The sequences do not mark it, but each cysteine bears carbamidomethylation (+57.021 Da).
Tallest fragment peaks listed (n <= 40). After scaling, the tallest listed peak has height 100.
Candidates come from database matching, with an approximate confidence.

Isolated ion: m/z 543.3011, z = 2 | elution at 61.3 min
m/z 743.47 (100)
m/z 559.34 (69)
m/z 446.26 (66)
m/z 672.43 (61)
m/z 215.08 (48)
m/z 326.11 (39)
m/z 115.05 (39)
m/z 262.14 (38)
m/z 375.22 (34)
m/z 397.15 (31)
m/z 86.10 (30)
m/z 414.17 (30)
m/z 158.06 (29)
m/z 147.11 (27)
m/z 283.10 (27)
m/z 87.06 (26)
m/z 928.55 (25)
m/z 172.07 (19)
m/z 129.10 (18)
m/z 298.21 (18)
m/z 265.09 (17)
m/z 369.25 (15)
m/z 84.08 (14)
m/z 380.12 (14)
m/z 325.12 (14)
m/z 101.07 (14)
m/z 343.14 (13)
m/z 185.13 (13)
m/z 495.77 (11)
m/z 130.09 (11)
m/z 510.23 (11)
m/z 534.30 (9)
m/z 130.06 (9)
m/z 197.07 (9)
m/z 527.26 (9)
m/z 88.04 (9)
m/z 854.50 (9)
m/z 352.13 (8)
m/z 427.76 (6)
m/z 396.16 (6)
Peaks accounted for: 84.08 Imm-K-NH3, 86.10 Imm-L/I, 87.06 Imm-N, 88.04 Imm-D, 101.07 Imm-Q, 129.10 y1-H2O+, 130.06 a1+, 130.09 y1-NH3+, 147.11 y1+, 158.06 b1+, 185.13 int(AL), 197.07 b2-H2O+, 215.08 b2+, 262.14 y2+, 298.21 int(ALL), 325.12 b3-H2O+, 326.11 b3-NH3+, 343.14 b3+, 369.25 int(ALLA), 375.22 y3+, 396.16 b4-H2O+, 397.15 b4-NH3+, 414.17 b4+, 427.76 y8-NH3++, 446.26 y4+, 510.23 b5-NH3+, 527.26 b5+, 534.30 p-H2O++, 559.34 y5+, 672.43 y6+, 743.47 y7+, 854.50 y8-NH3+, 928.55 y9+
Peptide: (carb)-NGQALLALDK (near certain, 99%)
Mods: carbamylation on the N-terminus
Formula: C46H80N14O16
Calculated mass: 1084.5877 Da
Precursor error: -0.0 ppm
Cleavages seen: 9 of 9
Protein's organism: Homo sapiens
Observed mass: 1084.588 Da
Residues whose order the peaks leave open: none

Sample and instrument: Taxon: Homo sapiens. Sample details: strain: U2OS; extract: His10-SUMO-2 conjugate purification (denaturing). The protein sample was treated with trypsin for digestion. The fragments were produced by HCD.